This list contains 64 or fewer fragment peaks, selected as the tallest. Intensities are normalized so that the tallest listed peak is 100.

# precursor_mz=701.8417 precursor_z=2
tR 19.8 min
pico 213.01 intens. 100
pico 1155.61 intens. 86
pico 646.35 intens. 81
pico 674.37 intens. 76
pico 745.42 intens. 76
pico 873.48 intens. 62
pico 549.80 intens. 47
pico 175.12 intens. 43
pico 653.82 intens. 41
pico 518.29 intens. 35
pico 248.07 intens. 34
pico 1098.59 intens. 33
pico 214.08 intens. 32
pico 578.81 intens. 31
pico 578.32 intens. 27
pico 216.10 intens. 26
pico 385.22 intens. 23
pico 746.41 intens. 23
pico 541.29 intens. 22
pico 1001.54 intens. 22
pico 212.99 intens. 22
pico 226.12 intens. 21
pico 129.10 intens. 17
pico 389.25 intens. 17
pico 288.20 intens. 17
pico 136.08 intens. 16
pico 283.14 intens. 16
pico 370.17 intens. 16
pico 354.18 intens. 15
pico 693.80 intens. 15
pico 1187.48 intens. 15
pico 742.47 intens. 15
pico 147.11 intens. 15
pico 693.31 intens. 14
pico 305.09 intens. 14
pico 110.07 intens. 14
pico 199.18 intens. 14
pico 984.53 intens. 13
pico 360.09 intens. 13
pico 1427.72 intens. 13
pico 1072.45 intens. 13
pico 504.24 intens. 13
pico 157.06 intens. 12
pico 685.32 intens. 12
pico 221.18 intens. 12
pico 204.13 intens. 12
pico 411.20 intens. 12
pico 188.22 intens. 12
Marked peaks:
175.12: y1 +R
288.20: y2 +I
389.25: y3 +T
518.29: y4 +E
646.35: y5 +Q
745.42: y6 +V
873.48: y7 +Q
1001.54: y8 +Q
1098.59: y9 +P
549.80: y9 2+
1155.61: y10 +G
578.32: y10 2+
248.07: b2 +SC[+57.0215]
305.09: b3 +G
541.29: y9-NH3 2+
226.12: PQ internal
283.14: GPQ internal
354.18: PQQ internal
411.20: GPQQ internal
Peptide matches:
- SC[+57.0215]GPQQVQETIR, probability 99%
Modifications: carbamidomethylation on C2
Molecular formula: C56H95N19O21S
Calculated monoisotopic mass: 1401.6671 Da
Share of listed intensity explained: 51%
Bonds covered: 10 of 11
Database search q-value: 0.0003
Source protein: Electron transfer flavoprotein subunit beta (etfb, Q7ZV76)
Taxon: Danio rerio
Residues whose order the peaks leave open: S1-C2

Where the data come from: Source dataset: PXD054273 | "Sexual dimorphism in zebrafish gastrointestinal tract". organism=Danio rerio. Digestion was done with trypsin. Tandem mass spectra were obtained on Q Exactive HF by means of HCD fragmentation.